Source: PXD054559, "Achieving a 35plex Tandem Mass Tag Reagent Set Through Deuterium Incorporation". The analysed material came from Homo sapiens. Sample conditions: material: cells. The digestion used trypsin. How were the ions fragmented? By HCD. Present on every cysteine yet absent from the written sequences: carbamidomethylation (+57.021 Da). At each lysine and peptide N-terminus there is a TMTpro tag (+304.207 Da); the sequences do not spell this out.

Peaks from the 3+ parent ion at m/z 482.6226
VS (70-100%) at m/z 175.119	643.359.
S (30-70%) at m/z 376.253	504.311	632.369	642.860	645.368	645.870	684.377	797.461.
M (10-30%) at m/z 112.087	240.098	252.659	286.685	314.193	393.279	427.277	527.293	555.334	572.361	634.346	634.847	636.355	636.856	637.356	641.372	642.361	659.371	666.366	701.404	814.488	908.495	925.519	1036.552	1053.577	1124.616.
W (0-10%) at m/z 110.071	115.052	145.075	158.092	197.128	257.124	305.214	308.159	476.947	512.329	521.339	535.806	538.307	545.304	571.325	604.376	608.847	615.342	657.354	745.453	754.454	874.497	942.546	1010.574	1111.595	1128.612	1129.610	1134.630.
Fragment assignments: 175.119 y1 +R; 572.361 y4 +QIR; 286.685 y4²⁺; 701.404 y5 +E; 814.488 y6 +L; 942.546 y7 +Q; 535.806 y8²⁺ +Q; 376.253 b1 +A; 504.311 b2 +Q; 632.369 b3 +Q; 745.453 b4 +L; 874.497 b5 +E; 158.092 y1-NH3; 314.193 y2-NH3; 427.277 y3-NH3; 555.334 y4-NH3; 684.377 y5-NH3; 797.461 y6-NH3; 925.519 y7-NH3; 1053.577 y8-NH3; 527.293 y8-NH3²⁺; 615.342 b3-NH3; 604.376 a3; 476.947 precursor-NH3³⁺; 257.124 int. QQ; 112.087 R-NH3 immonium; 305.214 intact tag
Top candidate: AQQLEQIRR
Confidence in the match: confident
Modified residues: only the fixed ones | Mass error: +1.7 ppm | Intensity explained: 50% | Bonds covered: 6 of 8 | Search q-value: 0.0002 | From protein: Inositol-3-phosphate synthase 1 (ISYNA1, Q9NPH2) | Location: 201-209 | Precursor neutral mass: 1444.846 Da | Order not fixed by the main ion series: Q6-R8